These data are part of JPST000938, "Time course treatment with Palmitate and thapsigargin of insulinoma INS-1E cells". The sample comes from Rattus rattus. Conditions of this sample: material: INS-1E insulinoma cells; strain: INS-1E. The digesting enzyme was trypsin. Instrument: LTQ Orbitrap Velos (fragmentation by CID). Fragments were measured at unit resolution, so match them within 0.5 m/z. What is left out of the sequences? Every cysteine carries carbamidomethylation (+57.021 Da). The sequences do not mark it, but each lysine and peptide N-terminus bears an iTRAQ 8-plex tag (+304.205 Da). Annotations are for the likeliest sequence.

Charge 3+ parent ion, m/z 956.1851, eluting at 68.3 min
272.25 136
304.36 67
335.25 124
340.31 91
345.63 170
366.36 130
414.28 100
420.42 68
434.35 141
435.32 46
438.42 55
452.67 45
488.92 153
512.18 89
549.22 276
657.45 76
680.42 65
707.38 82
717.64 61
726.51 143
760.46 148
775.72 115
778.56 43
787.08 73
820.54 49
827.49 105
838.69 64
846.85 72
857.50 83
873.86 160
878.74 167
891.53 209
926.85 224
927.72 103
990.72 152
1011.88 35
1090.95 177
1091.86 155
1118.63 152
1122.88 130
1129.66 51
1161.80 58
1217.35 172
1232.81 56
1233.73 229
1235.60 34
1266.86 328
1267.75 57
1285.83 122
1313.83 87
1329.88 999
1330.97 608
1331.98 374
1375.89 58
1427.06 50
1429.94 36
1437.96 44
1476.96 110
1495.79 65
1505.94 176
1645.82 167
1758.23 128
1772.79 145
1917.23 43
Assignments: 775.72: y6, 1090.95: y9 +FAP, 1161.80: y10 +A, 1232.81: y11 +A, 1329.88: y12 +P, 420.42: b1 +D, 707.38: b4 +ETG, 778.56: b5 +A, 891.53: b6 +I, 1266.86: b9 +FID, 549.22: b2 or y4, 760.46: b5-H2O or b11-H2O^2+, 1091.86: y9 iso1, 1267.75: b9 iso1, 1330.97: y12 iso1
Rank 1: DETGAIFIDRDPAAFAPILNFLR
Estimated confidence: 99%
Lower-ranked matches: n/a
Molecular formula: C125[13C]7H204N33[15N]O37
Theoretical neutral mass: 2865.5332 Da
Mass error: +0.1 ppm
Bond coverage: 10 of 22
From protein: Potassium channel tetramerization domain containing 3 (Kctd3, D3ZNX0)
Position in protein: 57-79